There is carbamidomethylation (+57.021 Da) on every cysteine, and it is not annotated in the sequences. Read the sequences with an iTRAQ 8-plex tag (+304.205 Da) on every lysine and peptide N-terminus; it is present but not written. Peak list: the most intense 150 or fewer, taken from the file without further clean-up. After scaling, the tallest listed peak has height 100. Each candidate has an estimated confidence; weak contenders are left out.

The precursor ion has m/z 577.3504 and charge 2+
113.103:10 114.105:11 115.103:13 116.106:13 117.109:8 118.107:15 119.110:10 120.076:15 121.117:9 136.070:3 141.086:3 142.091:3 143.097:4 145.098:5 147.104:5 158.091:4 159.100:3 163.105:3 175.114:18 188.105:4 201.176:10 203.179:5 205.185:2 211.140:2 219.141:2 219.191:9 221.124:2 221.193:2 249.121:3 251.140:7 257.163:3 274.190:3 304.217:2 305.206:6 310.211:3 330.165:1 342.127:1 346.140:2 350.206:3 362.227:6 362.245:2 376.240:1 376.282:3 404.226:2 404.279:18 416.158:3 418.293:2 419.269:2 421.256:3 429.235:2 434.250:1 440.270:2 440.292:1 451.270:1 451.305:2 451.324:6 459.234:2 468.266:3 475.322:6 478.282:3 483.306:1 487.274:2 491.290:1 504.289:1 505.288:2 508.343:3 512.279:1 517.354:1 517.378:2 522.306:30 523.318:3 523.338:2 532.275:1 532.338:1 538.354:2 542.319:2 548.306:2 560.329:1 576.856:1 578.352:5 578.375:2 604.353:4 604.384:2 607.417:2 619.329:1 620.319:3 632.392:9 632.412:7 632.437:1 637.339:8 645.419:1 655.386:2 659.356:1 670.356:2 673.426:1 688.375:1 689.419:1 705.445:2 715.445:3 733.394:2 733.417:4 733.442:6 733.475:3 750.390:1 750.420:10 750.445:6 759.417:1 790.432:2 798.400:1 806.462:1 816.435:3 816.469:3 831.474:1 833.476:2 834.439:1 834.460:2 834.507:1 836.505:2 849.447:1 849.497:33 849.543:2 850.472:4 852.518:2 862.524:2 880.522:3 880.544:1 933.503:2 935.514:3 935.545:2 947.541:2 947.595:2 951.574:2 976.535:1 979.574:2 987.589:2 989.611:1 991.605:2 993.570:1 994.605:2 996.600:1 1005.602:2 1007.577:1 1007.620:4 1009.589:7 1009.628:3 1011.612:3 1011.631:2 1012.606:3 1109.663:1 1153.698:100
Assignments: 274.190 y2+ | 421.256 y3+ | 522.306 y4+ | 637.339 y5+ | 750.420 y6+ | 404.279 b1+ | 632.392 b3+ | 733.442 b4+ | 880.522 b5+ | 979.574 b6+ | 158.091 y1-NH3+ | 257.163 y2-NH3+ | 404.226 y3-NH3+ | 504.289 y4-H2O+ | 505.288 y4-NH3+ | 619.329 y5-H2O+ | 620.319 y5-NH3+ | 733.394 y6-NH3+ | 715.445 b4-H2O+ | 376.282 a1+ | 705.445 a4+ | 852.518 a5+ | 1153.698 prec+ | 330.165 int. LDT | 113.103 tag reporter | 114.105 tag reporter | 115.103 tag reporter | 116.106 tag reporter | 117.109 tag reporter | 118.107 tag reporter | 119.110 tag reporter | 121.117 tag reporter
Best candidate: VLDTFVR
Certainty: near certain, 99%
Close rivals: n/a
Elemental formula: C46[13C]7H88N13[15N]O14
Precursor error: +4.6 ppm
Explained intensity: 46%
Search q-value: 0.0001
Measured neutral mass: 1152.686 Da
Residues the ladder does not order: none

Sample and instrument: Sampled organism(s): Arachis hypogaea. Conditions of this sample: run type: fraction series; material: shell; extract: high-pH reversed-phase peptide fraction; itraq channels: mixed treatment conditions. Proteins were subjected to digestion with trypsin. The instrument used was TripleTOF 5600.